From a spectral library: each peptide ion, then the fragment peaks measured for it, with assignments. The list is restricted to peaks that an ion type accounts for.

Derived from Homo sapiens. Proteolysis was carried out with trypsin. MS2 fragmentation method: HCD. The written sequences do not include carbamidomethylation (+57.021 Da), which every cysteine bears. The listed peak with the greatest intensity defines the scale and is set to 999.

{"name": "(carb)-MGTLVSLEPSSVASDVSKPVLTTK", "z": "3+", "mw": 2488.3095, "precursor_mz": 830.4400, "x": [129.102, 333.122, 658.414, 232.075, 315.111, 808.451, 1245.706, 147.113, 1174.674, 254.113, 446.203, 428.194, 130.087, 349.208, 248.160, 147.059, 786.500, 418.210, 102.055, 204.080, 1615.888, 1087.627, 972.607, 462.292, 640.399, 310.212, 330.166, 272.125, 799.438, 442.230, 371.191, 856.421], "ab": [999, 976, 625, 479, 448, 328, 296, 292, 286, 281, 224, 203, 203, 200, 183, 181, 169, 168, 159, 153, 138, 113, 112, 110, 107, 105, 103, 97, 92, 92, 89, 89], "assignment": ["y1-H2O", "b3", "y6", "b2", "b3-H2O", "y16++", "y12", "y1", "y11", "internal PSS-H2O", "b4", "b4-H2O", "y1-NH3", "y3", "y2", "a1", "y7", "a4", "imm. E", "a2", "y16", "y10", "y9", "y4", "y6-H2O", "internal PVL", "internal SLE", "internal PSS", "y16-H2O++", "internal PSSVA", "internal PSSV", "b8-H2O"]}
P(correct): 0.99

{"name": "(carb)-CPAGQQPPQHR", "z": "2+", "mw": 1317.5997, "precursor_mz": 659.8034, "x": [558.287, 634.340, 1115.568, 947.477, 482.235, 762.398, 204.043, 354.176, 549.775, 537.288, 1018.515, 474.241, 312.177, 890.453, 226.118, 509.762, 301.096, 745.371, 314.145, 930.445, 617.319, 429.155, 372.134, 257.124], "ab": [999, 623, 191, 175, 157, 154, 138, 109, 84, 65, 53, 51, 48, 37, 33, 28, 22, 20, 18, 18, 17, 16, 16, 15], "assignment": ["y10++", "y5", "y10", "y8", "internal PAGQQ", "y6", "b1", "internal QQP", "y10-NH3++", "y4", "y9", "y8++", "y2", "y7", "internal QP", "y9++", "b2", "y6-NH3", "internal GQQ", "y8-NH3", "y5-NH3", "b4", "b3", "internal QQ"]}
P(correct): 0.99